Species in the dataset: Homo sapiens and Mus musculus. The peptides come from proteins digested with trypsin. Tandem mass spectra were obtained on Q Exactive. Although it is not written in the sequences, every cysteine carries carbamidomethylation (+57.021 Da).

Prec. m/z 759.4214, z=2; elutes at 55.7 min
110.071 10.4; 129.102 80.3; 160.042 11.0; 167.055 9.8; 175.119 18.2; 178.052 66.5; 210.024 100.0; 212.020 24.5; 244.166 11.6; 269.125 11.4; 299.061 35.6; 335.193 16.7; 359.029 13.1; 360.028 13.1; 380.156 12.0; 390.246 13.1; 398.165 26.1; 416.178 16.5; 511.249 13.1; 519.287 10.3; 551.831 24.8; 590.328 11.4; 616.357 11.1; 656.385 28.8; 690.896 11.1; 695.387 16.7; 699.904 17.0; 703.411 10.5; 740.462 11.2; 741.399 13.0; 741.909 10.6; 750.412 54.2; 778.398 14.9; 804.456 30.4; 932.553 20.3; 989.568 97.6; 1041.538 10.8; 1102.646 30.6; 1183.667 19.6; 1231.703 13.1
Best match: AGGTEIGKTLAEKSR, 0.99
Modifications: none
Molecular formula: C63H112N20O23
Theoretical neutral mass: 1516.8209 Da
Precursor mass error: +4.8 ppm
Share of listed intensity explained: 44%
Backbone bonds with an ion: 11 of 14
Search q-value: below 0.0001
Neutral mass: 1516.828 Da
Peak identities: 989.568 = y9; 750.412 = precursor-H2O++; 1102.646 = y10; 804.456 = y7; 398.165 = b5-H2O; 551.831 = y10++; 932.553 = y8; 175.119 = y1; 695.387 = y13++; 416.178 = b5; 390.246 = y3; 511.249 = b6-H2O; 1231.703 = y11; 269.125 = b4-H2O; 590.328 = y5; 616.357 = y11++; 703.411 = y6; 519.287 = y4